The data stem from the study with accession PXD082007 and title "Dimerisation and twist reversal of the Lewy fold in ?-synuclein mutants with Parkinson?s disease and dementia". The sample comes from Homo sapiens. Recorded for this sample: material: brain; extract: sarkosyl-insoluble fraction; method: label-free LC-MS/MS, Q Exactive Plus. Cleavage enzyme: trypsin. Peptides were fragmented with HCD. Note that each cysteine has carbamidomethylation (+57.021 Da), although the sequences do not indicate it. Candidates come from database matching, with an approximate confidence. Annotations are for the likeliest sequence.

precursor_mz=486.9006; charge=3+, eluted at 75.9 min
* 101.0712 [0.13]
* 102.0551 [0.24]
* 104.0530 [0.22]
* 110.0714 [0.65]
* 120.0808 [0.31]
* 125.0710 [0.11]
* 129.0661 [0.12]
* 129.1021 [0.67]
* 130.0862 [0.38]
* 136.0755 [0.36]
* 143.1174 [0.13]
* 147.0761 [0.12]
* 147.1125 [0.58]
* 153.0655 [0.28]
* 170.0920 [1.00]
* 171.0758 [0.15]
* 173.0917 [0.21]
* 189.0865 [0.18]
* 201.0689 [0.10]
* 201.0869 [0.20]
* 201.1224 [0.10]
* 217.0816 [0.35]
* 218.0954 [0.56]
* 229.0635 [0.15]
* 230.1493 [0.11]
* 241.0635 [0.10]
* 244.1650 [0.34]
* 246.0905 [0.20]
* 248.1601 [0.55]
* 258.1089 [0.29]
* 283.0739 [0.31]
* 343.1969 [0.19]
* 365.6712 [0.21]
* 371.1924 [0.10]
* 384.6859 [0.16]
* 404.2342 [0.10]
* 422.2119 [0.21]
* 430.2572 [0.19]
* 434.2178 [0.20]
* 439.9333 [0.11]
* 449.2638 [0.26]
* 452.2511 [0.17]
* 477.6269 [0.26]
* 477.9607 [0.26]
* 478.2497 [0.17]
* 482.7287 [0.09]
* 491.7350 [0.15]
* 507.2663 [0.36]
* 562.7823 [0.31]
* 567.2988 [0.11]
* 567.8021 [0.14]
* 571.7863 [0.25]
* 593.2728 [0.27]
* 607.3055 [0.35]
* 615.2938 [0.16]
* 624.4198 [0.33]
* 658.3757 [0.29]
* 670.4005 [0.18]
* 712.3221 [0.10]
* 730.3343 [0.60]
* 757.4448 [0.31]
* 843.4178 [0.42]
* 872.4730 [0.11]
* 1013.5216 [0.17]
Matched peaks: 102.0551 Imm-E, 104.0530 Imm-M, 110.0714 Imm-H, 129.1021 y1-H2O, 130.0862 y1-NH3, 147.1125 y1, 173.0917 internal-AE-CO, 189.0865 internal-DT-CO, 201.0869 internal-AE, 217.0816 internal-DT, 218.0954 a2, 229.0635 b2-NH3, 230.1493 y2-H2O, 246.0905 b2, 248.1601 y2, 258.1089 internal-AEG, 365.6712 y6²⁺, 371.1924 internal-AEGI, 422.2119 y7²⁺, 478.2497 y4, 507.2663 y9²⁺, 562.7823 y10-H2O²⁺, 571.7863 y10²⁺, 593.2728 y5, 607.3055 y11²⁺, 730.3343 y6, 843.4178 y7, 1013.5216 y9
Rank 1: NMAEGIIHDTETK
Chance of being right: 0.99
Modifications: none
Formula: C60H99N17O23S
Error: -1.4 ppm
Share of listed intensity explained: 54%
Backbone bonds with an ion: 9 of 12
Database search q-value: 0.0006
Protein's organism: Homo sapiens
Neutral mass: 1457.680 Da